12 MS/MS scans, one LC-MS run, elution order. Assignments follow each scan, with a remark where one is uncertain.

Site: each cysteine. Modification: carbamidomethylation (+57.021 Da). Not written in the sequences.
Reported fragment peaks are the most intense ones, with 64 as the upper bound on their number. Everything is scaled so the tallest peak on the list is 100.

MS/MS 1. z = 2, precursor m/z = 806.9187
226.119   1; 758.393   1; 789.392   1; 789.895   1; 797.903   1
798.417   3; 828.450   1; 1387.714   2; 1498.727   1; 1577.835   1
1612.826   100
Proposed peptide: PQESGGTKDITGGLPR - possible
Matched peaks: 226.119 = b_2; 758.393 = y_15^2+; 797.903 = precursor-18^2+; 798.417 = precursor-17^2+; 828.450 = y_8; 1387.714 = y_14; 1498.727 = y_15-17; 1612.826 = precursor

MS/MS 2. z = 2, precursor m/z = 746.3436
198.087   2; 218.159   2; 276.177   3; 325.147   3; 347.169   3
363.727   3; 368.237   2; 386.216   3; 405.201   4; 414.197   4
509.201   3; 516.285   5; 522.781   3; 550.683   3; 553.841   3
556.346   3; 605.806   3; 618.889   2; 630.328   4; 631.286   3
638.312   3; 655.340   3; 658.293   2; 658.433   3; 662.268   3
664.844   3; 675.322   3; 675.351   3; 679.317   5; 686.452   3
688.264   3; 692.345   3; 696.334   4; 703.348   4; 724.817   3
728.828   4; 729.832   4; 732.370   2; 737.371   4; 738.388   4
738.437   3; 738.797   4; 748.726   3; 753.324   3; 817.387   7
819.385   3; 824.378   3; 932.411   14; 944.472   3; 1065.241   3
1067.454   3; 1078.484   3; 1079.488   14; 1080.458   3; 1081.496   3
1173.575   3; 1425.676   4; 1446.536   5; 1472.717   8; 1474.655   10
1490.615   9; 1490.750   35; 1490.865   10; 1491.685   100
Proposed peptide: AANGVFDDAN(deam)VQNR - possible
Matched peaks: 516.285 = y_4; 658.293 = b_7-17; 675.322 = b_7; 817.387 = y_7; 932.411 = y_8; 1079.488 = y_9; 1491.685 = precursor

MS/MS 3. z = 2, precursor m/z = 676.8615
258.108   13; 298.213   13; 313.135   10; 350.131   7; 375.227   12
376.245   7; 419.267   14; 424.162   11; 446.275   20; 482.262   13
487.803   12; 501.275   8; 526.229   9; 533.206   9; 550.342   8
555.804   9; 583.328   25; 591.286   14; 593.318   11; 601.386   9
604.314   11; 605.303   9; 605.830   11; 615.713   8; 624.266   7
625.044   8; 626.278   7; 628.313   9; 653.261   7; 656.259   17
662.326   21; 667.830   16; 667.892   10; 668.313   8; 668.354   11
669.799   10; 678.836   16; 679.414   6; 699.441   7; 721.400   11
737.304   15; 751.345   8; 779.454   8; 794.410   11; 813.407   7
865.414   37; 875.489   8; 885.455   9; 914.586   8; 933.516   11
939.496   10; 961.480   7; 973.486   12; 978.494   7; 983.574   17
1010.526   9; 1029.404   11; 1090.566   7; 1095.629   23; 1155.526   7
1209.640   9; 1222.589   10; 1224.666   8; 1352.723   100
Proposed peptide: GAENSGHVILLDK - confident
Chemical formula: C58H97N17O20
Cleavages seen: 7 of 12
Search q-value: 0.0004
Protein's organism: Escherichia coli
Specificity: one end was not made by the enzyme
Stretches of unproven order: G1-A2, N4-G6, L11-K13
Matched peaks: 258.108 = b_3; 375.227 = y_3; 419.267 = y_7^2+; 601.386 = y_5; 604.314 = y_11-17^2+; 653.261 = b_7; 668.354 = precursor-17^2+; 865.414 = b_9; 961.480 = b_10-17; 978.494 = b_10; 1095.629 = y_10; 1224.666 = y_11; 1352.723 = precursor

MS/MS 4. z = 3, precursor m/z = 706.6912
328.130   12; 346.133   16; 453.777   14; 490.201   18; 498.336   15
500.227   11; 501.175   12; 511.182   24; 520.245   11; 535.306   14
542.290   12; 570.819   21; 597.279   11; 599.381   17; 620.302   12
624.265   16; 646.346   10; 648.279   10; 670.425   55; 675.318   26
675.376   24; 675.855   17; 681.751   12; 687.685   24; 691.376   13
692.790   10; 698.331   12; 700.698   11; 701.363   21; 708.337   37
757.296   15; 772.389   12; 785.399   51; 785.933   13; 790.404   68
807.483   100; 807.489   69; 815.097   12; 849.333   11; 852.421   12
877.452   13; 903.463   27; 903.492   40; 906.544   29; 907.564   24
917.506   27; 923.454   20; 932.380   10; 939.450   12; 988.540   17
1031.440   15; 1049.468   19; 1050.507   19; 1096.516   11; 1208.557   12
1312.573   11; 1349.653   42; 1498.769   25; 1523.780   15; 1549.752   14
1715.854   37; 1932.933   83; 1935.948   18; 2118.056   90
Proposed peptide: GKSEFAENDAYVHATPLIR - confident
Chemical formula: C94H144N26O30
Cleavages seen: 12 of 18
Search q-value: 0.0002
Protein's organism: Escherichia coli
Specificity: one end was not made by the enzyme
Stretches of unproven order: E4-F5, E7-D9, P16-R19
Matched peaks: 453.777 = y_8^2+; 498.336 = y_4; 535.306 = y_9^2+; 570.819 = y_10^2+; 599.381 = y_5; 620.302 = b_6; 670.425 = y_6; 687.685 = y_18^3+; 700.698 = precursor-18^3+; 785.399 = y_14^2+; 807.483 = y_7; 906.544 = y_8; 923.454 = y_16^2+; 1031.440 = b_10-18; 1498.769 = y_13; 1932.933 = y_17; 2118.056 = precursor

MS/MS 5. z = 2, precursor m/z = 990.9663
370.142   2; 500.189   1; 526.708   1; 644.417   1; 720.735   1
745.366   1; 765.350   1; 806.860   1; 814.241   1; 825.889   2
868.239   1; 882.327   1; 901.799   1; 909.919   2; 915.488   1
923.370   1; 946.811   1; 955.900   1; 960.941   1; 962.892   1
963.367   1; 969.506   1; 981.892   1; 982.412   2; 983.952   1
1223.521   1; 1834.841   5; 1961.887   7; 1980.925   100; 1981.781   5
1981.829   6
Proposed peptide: HWAANQGWDLNKDGQIQ - possible
Matched peaks: 765.350 = b_7; 915.488 = y_8; 1834.841 = b_16; 1980.925 = precursor

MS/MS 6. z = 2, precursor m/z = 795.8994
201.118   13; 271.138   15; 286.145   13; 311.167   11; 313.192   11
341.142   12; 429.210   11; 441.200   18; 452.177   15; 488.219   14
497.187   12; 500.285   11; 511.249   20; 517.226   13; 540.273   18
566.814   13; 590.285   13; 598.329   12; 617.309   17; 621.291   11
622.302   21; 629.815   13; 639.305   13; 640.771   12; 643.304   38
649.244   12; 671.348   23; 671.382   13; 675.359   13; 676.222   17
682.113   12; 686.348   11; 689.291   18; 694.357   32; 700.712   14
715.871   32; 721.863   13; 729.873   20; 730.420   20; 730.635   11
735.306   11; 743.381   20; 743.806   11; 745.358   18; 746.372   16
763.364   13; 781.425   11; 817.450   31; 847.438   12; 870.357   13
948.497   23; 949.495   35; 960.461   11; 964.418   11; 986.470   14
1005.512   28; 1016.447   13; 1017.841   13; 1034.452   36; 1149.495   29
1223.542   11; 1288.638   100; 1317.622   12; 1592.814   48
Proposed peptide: AAGLKTQFMGPEGVAN - likely
Matched peaks: 286.145 = y_3-17; 313.192 = b_4; 643.304 = y_7; 694.357 = b_14^2+; 729.873 = b_15^2+; 817.450 = b_8; 948.497 = b_9; 1005.512 = b_10; 1288.638 = b_13

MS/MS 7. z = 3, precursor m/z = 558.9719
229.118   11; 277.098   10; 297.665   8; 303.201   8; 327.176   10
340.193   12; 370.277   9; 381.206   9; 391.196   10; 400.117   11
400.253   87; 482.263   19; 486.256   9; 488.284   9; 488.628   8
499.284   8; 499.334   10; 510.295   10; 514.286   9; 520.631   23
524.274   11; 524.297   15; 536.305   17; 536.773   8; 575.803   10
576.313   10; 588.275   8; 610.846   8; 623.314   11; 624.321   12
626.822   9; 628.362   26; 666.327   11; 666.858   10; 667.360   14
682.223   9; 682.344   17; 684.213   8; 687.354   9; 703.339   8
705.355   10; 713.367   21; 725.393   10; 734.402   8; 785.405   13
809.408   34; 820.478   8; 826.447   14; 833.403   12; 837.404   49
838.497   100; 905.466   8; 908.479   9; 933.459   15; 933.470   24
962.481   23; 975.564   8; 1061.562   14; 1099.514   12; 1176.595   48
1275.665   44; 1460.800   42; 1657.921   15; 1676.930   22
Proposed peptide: DVKDLEHPIEVPVGK - confident
Chemical formula: C75H123N19O24
Cleavages seen: 9 of 14
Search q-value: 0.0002
Protein's organism: Escherichia coli
Specificity: one end was not made by the enzyme
Stretches of unproven order: D4-E6, P8-I9, V13-K15
Matched peaks: 229.118 = internal DL; 303.201 = y_3; 400.253 = y_4; 486.256 = internal KDLE; 488.284 = y_9^2+; 520.631 = y_14^3+; 524.274 = b_9^2+; 536.305 = internal PIEVP; 628.362 = y_6; 666.858 = y_12^2+; 667.360 = y_12^2+ 13C; 682.344 = b_6-18; 809.408 = a_7; 820.478 = y_8-18; 837.404 = b_7; 838.497 = y_8; 975.564 = y_9; 1176.595 = b_10; 1275.665 = b_11; 1460.800 = y_13

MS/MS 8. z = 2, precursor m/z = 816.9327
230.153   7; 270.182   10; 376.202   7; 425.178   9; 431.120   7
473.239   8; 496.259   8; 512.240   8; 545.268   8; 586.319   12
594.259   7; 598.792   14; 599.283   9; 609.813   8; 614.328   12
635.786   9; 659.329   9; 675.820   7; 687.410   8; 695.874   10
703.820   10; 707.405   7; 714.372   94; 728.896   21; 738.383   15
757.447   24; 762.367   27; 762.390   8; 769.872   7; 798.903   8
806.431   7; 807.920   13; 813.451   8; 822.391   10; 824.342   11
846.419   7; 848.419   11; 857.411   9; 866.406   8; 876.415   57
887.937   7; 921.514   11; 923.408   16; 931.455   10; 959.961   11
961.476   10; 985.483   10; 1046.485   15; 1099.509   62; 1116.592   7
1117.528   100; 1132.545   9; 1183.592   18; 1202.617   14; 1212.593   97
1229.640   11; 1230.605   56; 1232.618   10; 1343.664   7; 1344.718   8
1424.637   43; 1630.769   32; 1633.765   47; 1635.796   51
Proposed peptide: YAGQDKVNPGSIILSA - likely
Matched peaks: 728.896 = b_14^2+; 757.447 = y_8; 762.367 = b_7; 807.920 = precursor-18^2+; 848.419 = a_8; 876.415 = b_8; 1099.509 = b_11-18; 1117.528 = b_11; 1202.617 = a_12; 1212.593 = b_12-18; 1230.605 = b_12

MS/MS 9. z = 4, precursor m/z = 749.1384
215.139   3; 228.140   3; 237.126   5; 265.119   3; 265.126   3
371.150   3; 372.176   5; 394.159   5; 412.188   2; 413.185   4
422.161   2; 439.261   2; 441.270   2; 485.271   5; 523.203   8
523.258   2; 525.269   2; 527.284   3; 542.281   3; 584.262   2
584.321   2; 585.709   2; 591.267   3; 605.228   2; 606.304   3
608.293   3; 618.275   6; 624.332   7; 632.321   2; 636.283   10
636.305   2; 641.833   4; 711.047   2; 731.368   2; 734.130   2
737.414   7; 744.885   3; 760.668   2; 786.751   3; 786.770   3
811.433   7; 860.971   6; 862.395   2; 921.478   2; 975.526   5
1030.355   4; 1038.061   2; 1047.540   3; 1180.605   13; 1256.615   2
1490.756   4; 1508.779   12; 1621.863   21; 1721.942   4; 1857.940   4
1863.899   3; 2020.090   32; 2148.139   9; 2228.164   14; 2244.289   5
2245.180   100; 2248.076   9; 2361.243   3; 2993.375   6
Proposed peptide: TYEELIPQADLVINLTPDKQHSDVVR - probable
Chemical formula: C132H213N35O44
Cleavages seen: 12 of 25
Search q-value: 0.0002
Protein's organism: Escherichia coli
Specificity: one end was not made by the enzyme
Stretches of unproven order: T1-Y2, A9-L11, N14-T16, D18-R26
Matched peaks: 215.139 = internal LT; 237.126 = a_2; 265.119 = b_2; 372.176 = internal EEL; 394.159 = b_3; 441.270 = internal DLVI; 523.203 = b_4; 525.269 = internal PQADL; 542.281 = y_9^2+; 608.293 = a_5; 618.275 = b_5-18; 624.332 = internal PQADLV; 632.321 = y_11-18^2+; 636.283 = b_5; 731.368 = b_6-18; 744.885 = precursor-17^4+; 786.770 = y_21^3+; 811.433 = y_14^2+; 860.971 = y_15^2+; 1180.605 = y_10; 1256.615 = b_11-17; 1490.756 = y_13-18; 1508.779 = y_13; 1621.863 = y_14; 2020.090 = y_18; 2148.139 = y_19; 2228.164 = y_20-17; 2245.180 = y_20

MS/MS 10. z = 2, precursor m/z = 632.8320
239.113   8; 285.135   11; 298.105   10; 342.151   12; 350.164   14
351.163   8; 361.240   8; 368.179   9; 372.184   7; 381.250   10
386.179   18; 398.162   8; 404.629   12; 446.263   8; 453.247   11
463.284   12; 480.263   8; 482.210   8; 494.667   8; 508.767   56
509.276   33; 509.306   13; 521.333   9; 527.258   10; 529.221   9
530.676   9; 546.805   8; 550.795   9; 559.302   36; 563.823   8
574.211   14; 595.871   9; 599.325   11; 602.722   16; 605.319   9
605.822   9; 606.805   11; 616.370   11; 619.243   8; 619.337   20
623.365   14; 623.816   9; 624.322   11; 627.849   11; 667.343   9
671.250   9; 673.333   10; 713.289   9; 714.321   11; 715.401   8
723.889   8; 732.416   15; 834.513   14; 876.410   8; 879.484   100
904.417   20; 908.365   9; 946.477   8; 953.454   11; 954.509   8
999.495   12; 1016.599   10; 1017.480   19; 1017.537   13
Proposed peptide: FTHFLEELTK - confident
Chemical formula: C60H89N13O17
Cleavages seen: 6 of 9
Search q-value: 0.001
Protein's organism: Escherichia coli
Specificity: one end was not made by the enzyme
Stretches of unproven order: L8-K10
Matched peaks: 361.240 = y_3; 368.179 = b_3-18; 386.179 = b_3; 508.767 = y_8^2+; 527.258 = internal HFLE; 550.795 = y_9-17^2+; 559.302 = y_9^2+; 619.337 = y_5; 623.816 = precursor-18^2+; 624.322 = precursor-17^2+; 715.401 = y_6-17; 732.416 = y_6; 879.484 = y_7; 904.417 = b_7; 999.495 = b_8-18

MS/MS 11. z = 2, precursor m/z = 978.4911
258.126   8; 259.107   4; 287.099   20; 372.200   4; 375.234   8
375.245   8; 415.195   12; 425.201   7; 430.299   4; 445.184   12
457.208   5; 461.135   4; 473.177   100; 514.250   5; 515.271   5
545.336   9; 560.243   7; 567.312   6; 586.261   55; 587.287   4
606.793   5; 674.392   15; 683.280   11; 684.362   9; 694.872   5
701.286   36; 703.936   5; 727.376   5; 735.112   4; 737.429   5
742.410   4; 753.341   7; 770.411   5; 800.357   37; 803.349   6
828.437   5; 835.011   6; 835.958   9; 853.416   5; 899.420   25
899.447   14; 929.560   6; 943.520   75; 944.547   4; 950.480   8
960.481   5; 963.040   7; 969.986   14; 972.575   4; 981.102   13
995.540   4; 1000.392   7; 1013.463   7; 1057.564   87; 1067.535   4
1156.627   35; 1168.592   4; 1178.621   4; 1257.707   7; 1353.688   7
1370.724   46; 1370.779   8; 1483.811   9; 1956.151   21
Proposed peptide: (carb)-GDAWIDVVNPATEAVISR - probable
Chemical formula: C85H134N24O29
Cleavages seen: 10 of 17
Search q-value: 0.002
Protein's organism: Escherichia coli
Stretches of unproven order: G1-A3, P10-T12, A14-V15, I16-R18
Matched peaks: 259.107 = a_3; 287.099 = b_3; 375.234 = y_3; 415.195 = internal WID; 445.184 = a_4; 473.177 = b_4; 545.336 = y_5; 586.261 = b_5; 674.392 = y_6; 683.280 = b_6-18; 701.286 = b_6; 742.410 = y_14^2+; 800.357 = b_7; 899.420 = b_8; 943.520 = y_9; 969.986 = precursor-17^2+; 1013.463 = b_9; 1057.564 = y_10; 1156.627 = y_11; 1353.688 = y_13-17; 1370.724 = y_13; 1483.811 = y_14

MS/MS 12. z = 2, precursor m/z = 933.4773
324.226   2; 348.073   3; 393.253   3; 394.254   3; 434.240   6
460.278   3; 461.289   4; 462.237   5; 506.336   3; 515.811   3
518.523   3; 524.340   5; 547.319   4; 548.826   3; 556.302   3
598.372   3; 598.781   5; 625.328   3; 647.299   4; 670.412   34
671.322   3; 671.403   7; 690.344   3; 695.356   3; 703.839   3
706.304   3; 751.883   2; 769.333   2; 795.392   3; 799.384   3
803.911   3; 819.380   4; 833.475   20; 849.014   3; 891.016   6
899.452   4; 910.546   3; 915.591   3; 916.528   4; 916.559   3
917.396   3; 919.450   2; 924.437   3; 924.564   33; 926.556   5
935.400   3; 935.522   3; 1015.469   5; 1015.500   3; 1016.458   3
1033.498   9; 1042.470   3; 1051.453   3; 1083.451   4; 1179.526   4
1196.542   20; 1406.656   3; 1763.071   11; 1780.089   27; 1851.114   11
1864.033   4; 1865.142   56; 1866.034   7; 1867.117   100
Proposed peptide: FSQVIDEDVYPILSLQ - probable
Chemical formula: C86H132N18O28
Cleavages seen: 6 of 15
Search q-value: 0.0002
Protein's organism: Escherichia coli
Specificity: one end was not made by the enzyme
Stretches of unproven order: F1-V4, I5-D6, D8-V9, P11-I12, L13-Q16
Matched peaks: 324.226 = internal PIL; 434.240 = a_4; 460.278 = y_4; 462.237 = b_4; 524.340 = internal PILSL; 670.412 = y_6; 690.344 = b_6; 819.380 = b_7; 833.475 = y_7; 917.396 = b_8-17; 1015.469 = b_9-18; 1016.458 = b_9-17; 1033.498 = b_9; 1179.526 = b_10-17; 1196.542 = b_10; 1406.656 = b_12

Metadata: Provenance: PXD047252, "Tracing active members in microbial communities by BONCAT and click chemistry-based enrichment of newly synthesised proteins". Species listed for the study: Saccharomyces cerevisiae and Escherichia coli str. K-12 substr. W3110. The study develops a workflow to enrich newly synthesised proteins labelled by BONCAT (azidohomoalanine) using click chemistry and streptavidin affinity capture for metaproteomics. It was tested on a mixture of AHA-labelled E. coli shifted from glucose to lactose and unlabelled yeast. It was then applied to a laboratory biogas reactor community shifted from glucose to ethanol. Sample details: extract: newly synthesised protein eluate (amino acid-blocked streptavidin beads). Digestion enzyme: trypsin. Recorded on Bruker Daltonics timsTOF series.